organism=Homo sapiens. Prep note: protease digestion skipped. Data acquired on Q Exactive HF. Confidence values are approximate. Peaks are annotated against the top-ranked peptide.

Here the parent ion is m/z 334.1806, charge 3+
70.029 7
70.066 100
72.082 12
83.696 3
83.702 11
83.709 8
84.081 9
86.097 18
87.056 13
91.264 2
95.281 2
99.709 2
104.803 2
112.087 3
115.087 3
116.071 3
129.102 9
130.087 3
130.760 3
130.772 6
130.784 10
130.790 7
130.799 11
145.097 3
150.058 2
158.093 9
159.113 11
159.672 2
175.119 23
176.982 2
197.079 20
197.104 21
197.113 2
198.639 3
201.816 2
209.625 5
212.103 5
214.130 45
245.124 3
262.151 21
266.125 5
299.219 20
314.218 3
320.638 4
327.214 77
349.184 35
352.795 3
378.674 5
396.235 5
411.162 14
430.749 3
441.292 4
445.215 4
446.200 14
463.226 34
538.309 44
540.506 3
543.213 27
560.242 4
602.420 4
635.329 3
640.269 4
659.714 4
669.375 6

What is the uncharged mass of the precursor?
The m/z less the proton mass (1.00728), all multiplied by 3, is 999.520 Da.

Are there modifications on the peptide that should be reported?
No, nothing to report.

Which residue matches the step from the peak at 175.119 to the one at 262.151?
The spacing comes out at 87.032. That corresponds to serine (S), residue mass 87.032.

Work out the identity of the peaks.
70.07 (immonium P); 327.21 (b(3)); 214.13 (b(2)); 538.31 (b(5)); 349.18 (y(3)); 463.23 (y(4)); 175.12 (y(1)); 197.10 (b(2)-NH3); 262.15 (y(2)); 299.22 (a(3)); 86.10 (immonium L/I); 446.20 (y(4)-NH3); 87.06 (immonium N); 158.09 (y(1)-NH3); 212.10 (internal PN); 560.24 (y(5)-NH3); 445.22 (y(4)-H2O); 635.33 (b(6)-NH3); 112.09 (immonium R-NH3); 245.12 (y(2)-NH3)

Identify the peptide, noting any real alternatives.
GRLPNNSSR 0.99

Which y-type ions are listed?
y1, y2, y3 and y4.

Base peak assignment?
m/z 70.066 is identified as immonium P, representing the immonium ion of proline.

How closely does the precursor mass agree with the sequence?
theoretical_mz=334.1809; error=-1.0 ppm.